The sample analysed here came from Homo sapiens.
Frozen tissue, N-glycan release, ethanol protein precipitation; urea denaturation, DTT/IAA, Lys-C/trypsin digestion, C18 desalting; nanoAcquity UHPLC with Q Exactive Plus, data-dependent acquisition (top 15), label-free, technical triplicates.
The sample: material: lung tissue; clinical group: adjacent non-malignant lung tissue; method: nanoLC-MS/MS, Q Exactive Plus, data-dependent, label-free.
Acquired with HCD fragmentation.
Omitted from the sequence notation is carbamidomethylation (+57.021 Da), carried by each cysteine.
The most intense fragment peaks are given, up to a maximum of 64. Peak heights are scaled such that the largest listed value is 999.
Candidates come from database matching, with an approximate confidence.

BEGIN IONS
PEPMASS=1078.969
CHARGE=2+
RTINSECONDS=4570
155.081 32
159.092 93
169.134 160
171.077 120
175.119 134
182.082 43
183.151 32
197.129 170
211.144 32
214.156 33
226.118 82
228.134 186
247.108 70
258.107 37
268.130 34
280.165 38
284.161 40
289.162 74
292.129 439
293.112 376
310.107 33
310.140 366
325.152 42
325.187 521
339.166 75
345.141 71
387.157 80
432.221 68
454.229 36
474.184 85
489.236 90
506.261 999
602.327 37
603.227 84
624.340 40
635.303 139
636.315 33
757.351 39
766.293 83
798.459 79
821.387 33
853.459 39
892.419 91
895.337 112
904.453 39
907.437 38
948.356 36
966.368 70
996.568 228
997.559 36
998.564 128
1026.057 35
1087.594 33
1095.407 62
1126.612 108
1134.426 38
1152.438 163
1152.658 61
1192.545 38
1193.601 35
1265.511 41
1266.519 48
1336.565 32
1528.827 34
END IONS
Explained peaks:
y1 182.08
y2 310.14
y4 506.26
y5 635.30
y6 821.39
y7 892.42
b3 345.14
b4 474.18
b5 603.23
b6 766.29
b7 895.34
b8 966.37
b9 1095.41
b10 1152.44
b11 1265.51
b12 1336.57
y2-18 292.13
y2-17 293.11
y4-17 489.24
b8-18 948.36
b10-18 1134.43
int PV-28 169.13
int PV 197.13
int VQ 228.13
int EQ 258.11
int PVQ 325.19
int EPVQ 454.23
imm W 159.09
b11+i 1266.52
Putative IDs:
#1 SEQEEYEAEGIAWEPVQY (99%)
Modified residues: none
Formula: C96H133N21O36
Share of listed intensity explained: 69%
Cleavages seen: 14 of 17
Protein: Unconventional myosin-Ic (MYO1C, O00159)
Protein positions: 456-473
Organism: Homo sapiens
Measured neutral mass: 2155.923 Da
Order not fixed by the main ion series: S1-Q3, P15-V16